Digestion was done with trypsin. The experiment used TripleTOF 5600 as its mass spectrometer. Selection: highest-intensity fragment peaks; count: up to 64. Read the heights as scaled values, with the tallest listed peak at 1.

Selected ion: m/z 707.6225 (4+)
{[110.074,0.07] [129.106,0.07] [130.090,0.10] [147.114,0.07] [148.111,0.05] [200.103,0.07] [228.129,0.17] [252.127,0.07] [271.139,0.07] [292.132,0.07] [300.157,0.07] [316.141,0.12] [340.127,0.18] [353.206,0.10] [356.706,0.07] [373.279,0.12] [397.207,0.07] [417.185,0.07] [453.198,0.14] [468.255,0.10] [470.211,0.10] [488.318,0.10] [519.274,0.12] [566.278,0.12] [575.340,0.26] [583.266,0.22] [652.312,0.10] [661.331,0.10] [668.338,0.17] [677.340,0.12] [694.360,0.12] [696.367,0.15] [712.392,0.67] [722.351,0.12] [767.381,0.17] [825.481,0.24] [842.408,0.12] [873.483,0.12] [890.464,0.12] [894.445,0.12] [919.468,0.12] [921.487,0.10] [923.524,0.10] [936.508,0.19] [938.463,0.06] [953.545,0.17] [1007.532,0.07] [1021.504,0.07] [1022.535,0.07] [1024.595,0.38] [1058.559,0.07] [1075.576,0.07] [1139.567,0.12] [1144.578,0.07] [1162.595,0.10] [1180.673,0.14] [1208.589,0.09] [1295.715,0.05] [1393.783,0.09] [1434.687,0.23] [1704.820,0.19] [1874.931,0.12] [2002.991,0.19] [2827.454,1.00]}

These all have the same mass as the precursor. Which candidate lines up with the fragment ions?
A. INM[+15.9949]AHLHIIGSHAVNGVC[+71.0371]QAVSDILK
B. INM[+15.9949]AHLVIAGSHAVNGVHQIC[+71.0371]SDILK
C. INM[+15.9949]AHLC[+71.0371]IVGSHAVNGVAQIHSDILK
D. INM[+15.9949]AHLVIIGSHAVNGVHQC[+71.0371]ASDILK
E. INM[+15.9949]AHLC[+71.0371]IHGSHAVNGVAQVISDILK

C
Matched b and y fragment ions: 6 for A, 7 for B, 22 for C, 6 for D and 6 for E.

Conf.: confident
Fragment matches: y1 = 147.114, int AQ = 200.103, int VNG = 271.139, b5²⁺ = 292.132, int HSD = 340.127, y6²⁺ = 356.706, y3 = 373.279, y5 = 575.340, b5 = 583.266, b19³⁺ = 668.338, y6 = 712.392, b14²⁺ = 767.381, y7 = 825.481, y17²⁺ = 873.483, b25³⁺ = 894.445, y8-NH3 = 936.508, y8 = 953.545, y9-NH3 = 1007.532, y9 = 1024.595, b20²⁺ = 1058.559, b10-CH4SO = 1075.576, b10 = 1139.567, b11-CH4SO = 1162.595, y11 = 1180.673, b11-H2O = 1208.589, y13 = 1393.783, b13 = 1434.687, b16 = 1704.820, b18 = 1874.931, b19 = 2002.991, parent = 2827.454